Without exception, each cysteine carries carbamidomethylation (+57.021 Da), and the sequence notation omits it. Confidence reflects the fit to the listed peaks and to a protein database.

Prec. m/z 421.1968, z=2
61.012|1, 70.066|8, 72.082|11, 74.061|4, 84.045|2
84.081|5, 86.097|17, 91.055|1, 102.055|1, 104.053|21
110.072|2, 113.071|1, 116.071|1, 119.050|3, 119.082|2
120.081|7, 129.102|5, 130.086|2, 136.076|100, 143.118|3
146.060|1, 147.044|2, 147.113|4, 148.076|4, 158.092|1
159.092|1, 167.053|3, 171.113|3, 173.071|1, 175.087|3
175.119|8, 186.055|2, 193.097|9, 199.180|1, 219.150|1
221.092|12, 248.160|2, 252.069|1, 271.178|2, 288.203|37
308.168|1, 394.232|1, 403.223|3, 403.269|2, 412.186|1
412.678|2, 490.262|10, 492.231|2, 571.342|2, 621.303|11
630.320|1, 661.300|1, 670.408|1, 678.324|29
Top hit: YGMSDLR (0.99)
Elemental formula: C35H56N10O12S
Precursor error: -1.1 ppm
Cleavages seen: 5 of 6
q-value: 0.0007
Neutral mass: 840.379 Da
Peak annotations: 175.12 [y1], 288.20 [y2], 490.26 [y4], 621.30 [y5], 678.32 [y6], 221.09 [b2], 158.09 [y1-NH3], 271.18 [y2-NH3], 661.30 [y6-NH3], 193.10 [a2], 86.10 [imm. L/I], 104.05 [imm. M], 136.08 [imm. Y]

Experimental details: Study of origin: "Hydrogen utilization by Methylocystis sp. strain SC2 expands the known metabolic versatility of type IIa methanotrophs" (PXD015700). This one is from Methylocystis hydrogenophila. Conditions of this sample: strain: SC2; material: cells. Digestion enzyme: trypsin. Acquisition instrument: Q Exactive.